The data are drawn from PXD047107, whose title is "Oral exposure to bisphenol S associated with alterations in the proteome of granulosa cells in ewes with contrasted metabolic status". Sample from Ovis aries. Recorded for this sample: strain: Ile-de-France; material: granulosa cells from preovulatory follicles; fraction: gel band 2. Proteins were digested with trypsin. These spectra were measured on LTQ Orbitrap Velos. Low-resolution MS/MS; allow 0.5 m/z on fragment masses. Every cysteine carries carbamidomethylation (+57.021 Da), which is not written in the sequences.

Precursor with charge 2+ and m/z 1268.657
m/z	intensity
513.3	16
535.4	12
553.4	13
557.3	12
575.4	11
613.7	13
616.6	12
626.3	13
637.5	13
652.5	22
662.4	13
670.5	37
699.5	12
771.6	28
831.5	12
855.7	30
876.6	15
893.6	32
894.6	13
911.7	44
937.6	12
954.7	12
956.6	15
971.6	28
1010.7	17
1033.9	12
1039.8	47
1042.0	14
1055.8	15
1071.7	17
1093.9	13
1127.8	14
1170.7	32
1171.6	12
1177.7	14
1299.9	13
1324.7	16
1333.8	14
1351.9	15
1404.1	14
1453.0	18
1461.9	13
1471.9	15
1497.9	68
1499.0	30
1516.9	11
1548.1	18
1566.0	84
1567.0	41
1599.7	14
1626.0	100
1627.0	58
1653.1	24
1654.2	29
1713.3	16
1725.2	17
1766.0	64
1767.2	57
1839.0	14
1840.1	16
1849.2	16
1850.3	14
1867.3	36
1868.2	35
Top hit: LQESGPSLVKPSQTLSLTCTVSGF
Estimated confidence: good
Elemental formula: C110H182N28O38S; Explained intensity: 63%; Bond coverage: 9 of 23; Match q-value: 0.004; Stretches of unproven order: L1-S7, L8-V9, P11-Q13, C19-F24
Interpreted peaks:
1626.0	y15
1566.0	b15
1497.9	y14
1766.0	b17
1627.0	y15 isotope
1767.2	b17 isotope
1039.8	b10
911.7	b9
1567.0	b15 isotope
670.5	y6
1867.3	b18
1868.2	b18 isotope
893.6	b9-H2O
1499.0	y14 isotope
1654.2	b16 isotope
971.6	y9
771.6	y7
1653.1	b16
652.5	y6-H2O
1453.0	b14
1548.1	b15-H2O
1849.2	b18-H2O
1351.9	b13
1850.3	b18-H2O isotope
699.5	b7